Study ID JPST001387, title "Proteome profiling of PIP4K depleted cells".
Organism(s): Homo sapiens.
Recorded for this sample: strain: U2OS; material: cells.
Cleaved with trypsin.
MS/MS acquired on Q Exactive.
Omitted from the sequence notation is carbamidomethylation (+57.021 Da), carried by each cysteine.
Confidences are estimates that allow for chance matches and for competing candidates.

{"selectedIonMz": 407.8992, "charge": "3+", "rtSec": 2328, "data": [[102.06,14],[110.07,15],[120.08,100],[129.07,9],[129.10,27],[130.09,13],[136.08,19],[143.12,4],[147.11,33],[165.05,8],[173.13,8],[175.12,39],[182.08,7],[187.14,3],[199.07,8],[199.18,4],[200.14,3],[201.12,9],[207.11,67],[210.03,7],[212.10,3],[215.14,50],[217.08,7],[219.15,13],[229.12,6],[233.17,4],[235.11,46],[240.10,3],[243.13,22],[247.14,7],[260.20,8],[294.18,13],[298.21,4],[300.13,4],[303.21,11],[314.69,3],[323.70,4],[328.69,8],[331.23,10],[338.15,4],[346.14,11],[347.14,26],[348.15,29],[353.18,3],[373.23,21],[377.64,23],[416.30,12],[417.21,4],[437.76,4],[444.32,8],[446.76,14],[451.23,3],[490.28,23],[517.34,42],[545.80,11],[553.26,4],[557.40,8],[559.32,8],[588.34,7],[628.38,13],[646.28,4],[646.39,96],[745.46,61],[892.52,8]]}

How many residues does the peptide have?
10 residues long.

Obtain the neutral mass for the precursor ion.
Mass (neutral) 1220.676 Da, computed as (m/z − 1.00728) × 3.

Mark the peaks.
175.12 y1, 303.21 y2, 416.30 y3, 517.34 y4, 646.39 y5, 323.70 y5 2+, 745.46 y6, 373.23 y6 2+, 892.52 y7, 446.76 y7 2+, 490.28 y8 2+, 243.13 b2, 200.14 y3-NH3 2+, 628.38 y5-H2O, 314.69 y5-H2O 2+, 437.76 y7-H2O 2+, 545.80 y9-H2O 2+, 215.14 a2, 199.07 int(ES-H2O), 201.12 int(VE-CO), 207.11 int(SF-CO), 217.08 int(ES), 219.15 int(FV-CO), 229.12 int(VE), 235.11 int(SF), 247.14 int(FV), 102.06 imm. E, 120.08 imm. F

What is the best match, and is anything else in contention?
IESFVETLKR
Est. probability: 0.99
Next best: nothing close

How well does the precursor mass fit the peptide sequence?
-0.6 ppm, based on a calculated m/z of 407.8994.

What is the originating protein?
Translation initiation factor eIF2B subunit beta (EIF2B2, P49770), residues 15 to 24.